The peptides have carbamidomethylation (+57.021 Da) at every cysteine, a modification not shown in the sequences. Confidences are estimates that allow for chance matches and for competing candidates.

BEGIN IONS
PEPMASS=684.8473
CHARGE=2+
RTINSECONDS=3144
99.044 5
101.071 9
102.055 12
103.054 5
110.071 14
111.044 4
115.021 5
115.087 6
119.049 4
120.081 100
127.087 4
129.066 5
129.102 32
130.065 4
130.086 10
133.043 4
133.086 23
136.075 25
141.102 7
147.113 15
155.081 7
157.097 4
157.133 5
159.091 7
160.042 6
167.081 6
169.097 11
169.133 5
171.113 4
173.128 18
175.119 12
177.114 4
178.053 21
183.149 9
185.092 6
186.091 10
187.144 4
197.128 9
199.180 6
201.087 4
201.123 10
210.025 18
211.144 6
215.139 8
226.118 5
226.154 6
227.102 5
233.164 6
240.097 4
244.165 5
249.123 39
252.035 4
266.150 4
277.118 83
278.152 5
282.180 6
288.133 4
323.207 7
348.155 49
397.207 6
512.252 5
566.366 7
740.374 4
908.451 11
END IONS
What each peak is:
147.113 y1
278.152 y2
512.252 y4
908.451 y8
277.118 b2
348.155 b3
129.102 y1-H2O
130.086 y1-NH3
249.123 a2
141.102 PA-CO internal
169.097 PA internal
183.149 LP-CO internal
201.087 EA internal
211.144 LP internal
282.180 ALP internal
397.207 PAID internal
102.055 E immonium
120.081 F immonium
136.075 Y immonium
Likeliest peptide: FEALPAIDAYMK
Posterior probability: 0.99
Modifications: none
Formula: C64H97N13O18S
Intensity explained: 57%
Backbone bonds with an ion: 6 of 11
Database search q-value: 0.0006
Precursor neutral mass: 1367.680 Da
Order taken from the database: F1-E2, P5-D8, A9-Y10

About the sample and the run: The sample derives from Xenopus laevis. Experimental condition: material: oocyte lysate, cross-linked, size-exclusion void-volume fractions; time: stage II oocyte. Digested with trypsin. The measurements were made on Q Exactive.